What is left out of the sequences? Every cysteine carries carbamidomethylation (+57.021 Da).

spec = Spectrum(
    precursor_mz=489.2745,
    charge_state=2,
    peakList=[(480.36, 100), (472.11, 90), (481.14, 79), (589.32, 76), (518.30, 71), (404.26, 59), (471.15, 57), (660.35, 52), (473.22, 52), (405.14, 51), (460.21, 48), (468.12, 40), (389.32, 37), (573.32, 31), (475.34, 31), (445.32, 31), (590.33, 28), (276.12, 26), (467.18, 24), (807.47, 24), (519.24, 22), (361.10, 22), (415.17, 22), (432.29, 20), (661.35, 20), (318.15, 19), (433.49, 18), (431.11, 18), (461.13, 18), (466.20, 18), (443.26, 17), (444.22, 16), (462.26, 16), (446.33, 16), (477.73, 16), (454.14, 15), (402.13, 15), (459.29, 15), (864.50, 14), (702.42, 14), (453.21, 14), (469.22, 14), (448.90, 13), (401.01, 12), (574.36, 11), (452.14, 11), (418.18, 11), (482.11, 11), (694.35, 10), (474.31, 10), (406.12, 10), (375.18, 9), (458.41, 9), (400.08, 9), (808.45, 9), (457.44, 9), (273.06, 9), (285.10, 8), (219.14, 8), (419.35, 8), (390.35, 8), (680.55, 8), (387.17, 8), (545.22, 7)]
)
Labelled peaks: 276.12 (y2), 318.15 (b3), 387.17 (y3-H2O), 389.32 (b4), 390.35 (b4 iso1), 404.26 (y7++), 460.21 (b5), 461.13 (b5 iso1), 480.36 (precursor-H2O++), 518.30 (y4), 519.24 (y4 iso1), 545.22 (a6), 573.32 (b6), 574.36 (b6 iso1), 589.32 (y5), 590.33 (y5 iso1), 660.35 (y6), 661.35 (y6 iso1), 702.42 (b7), 807.47 (y7), 808.45 (y7 iso1), 864.50 (y8)
Proposed sequence: LGFAALETR, 99%
Monoisotopic mass: 976.5342 Da
Error: +0.3 ppm
Backbone bonds with an ion: 7 of 8
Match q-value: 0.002
Neutral mass: 976.534 Da
Stretches of unproven order: T8-R9

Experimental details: Recorded for this sample: organism: uncultivated soil bacteria; material: soil (bacterial protein); setting: grassland soil, untreated control area, 5-10 cm depth. Proteins were cut into peptides with trypsin. Spectrometer: LTQ Orbitrap. Fragment tolerance: 0.5 m/z.